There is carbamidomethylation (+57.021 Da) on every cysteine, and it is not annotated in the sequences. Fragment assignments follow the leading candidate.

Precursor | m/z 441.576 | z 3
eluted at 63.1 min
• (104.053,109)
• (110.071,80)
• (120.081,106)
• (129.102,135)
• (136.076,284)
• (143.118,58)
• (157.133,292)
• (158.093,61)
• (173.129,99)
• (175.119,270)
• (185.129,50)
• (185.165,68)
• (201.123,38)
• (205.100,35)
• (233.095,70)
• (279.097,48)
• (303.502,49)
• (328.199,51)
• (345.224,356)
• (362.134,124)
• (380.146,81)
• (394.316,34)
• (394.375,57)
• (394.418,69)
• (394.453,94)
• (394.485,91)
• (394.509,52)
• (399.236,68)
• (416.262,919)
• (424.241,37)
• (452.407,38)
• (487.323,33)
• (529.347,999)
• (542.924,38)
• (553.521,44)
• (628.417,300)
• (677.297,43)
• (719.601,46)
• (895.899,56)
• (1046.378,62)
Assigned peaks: [(175.119, "y1 +R"), (345.224, "y3 +GL"), (416.262, "y4 +A"), (529.347, "y5 +I"), (628.417, "y6 +V"), (185.129, "b2 +AL"), (158.093, "y1-NH3"), (328.199, "y3-NH3"), (399.236, "y4-NH3"), (677.297, "b6-H2O"), (157.133, "a2"), (205.100, "internal TM-CO"), (233.095, "internal TM"), (279.097, "internal YD"), (362.134, "internal YDT-H2O"), (380.146, "internal YDT"), (104.053, "M immonium"), (136.076, "Y immonium")]
Potential peptides:
  ALYDTMVIAGLR (prob. 0.99)
Modifications: none | Elemental formula: C59H99N15O17S | Calculated mass: 1321.7064 Da | Matched intensity: 75%

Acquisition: This one is from Schistosoma mansoni. Digested with trypsin.